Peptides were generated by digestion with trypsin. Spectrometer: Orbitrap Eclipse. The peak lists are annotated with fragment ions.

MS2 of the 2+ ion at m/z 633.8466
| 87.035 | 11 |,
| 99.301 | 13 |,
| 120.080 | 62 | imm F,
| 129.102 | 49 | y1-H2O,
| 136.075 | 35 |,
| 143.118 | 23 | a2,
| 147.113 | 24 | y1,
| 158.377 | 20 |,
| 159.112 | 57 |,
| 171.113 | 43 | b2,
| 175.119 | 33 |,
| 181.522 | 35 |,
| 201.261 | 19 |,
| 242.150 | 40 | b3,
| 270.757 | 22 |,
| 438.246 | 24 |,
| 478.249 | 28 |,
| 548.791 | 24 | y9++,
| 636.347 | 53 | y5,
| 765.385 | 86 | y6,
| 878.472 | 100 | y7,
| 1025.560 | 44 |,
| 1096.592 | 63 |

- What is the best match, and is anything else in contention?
  GIAFIEFADRK
Conf.: confident, 99%

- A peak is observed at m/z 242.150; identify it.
  That peak, m/z 242.150, is b3: the first 3 residues (GIA), charge 1+.